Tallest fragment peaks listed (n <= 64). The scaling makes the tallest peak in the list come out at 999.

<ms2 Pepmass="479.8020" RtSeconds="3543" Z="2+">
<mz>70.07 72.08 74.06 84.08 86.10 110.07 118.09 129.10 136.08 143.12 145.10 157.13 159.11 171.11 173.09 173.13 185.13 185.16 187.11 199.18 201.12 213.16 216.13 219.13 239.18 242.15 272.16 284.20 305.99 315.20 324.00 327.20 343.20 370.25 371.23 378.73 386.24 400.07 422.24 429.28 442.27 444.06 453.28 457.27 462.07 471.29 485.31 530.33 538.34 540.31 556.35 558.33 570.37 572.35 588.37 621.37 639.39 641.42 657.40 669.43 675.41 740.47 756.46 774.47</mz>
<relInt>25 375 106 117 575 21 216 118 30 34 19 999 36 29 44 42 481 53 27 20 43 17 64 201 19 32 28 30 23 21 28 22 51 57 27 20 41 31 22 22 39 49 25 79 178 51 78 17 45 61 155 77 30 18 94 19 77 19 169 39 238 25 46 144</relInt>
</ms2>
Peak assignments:
118.09  y1
219.13  y2
588.37  y6
675.41  y7
774.47  y8
185.13  b2
284.20  b3
371.23  b4
556.35  b6
669.43  b7
740.47  b8
201.12  y2-18
272.16  y3-18
442.27  y5-18
570.37  y6-18
657.40  y7-18
756.46  y8-18
378.73  y8-18^2+
538.34  b6-18
157.13  a2
471.29  precursor-17^2+
143.12  GL-28 internal
145.10  AT-28 internal
159.11  VS-28 internal
171.11  GL internal
173.09  AT internal
185.16  LV-28 internal
187.11  VS internal
213.16  LV internal
216.13  SK internal
242.15  GLA internal
315.20  VSK internal
343.20  GLAT internal
370.25  KGLA internal
386.24  SKGL internal
72.08  immonium V
74.06  immonium T
84.08  immonium K-17
86.10  immonium L/I
Interpretation: ALVSKGLATV [confident]
Formula: C43H79N11O13 | Intensity explained: 81% | Backbone bonds with an ion: 7 of 9 | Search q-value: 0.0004 | Protein's organism: Homo sapiens | Observed mass: 957.589 Da | Order not shown by the fragments: A1-L2, K5-G6

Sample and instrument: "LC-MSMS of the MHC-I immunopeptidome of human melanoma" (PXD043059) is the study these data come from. Sample origin: Homo sapiens. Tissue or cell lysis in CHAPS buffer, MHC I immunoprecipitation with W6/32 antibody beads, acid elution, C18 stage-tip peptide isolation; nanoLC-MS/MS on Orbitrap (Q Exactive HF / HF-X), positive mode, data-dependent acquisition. Recorded for this sample: extract: MHC class I immunoprecipitated peptides. The peptides went into the measurement without being digested by a protease.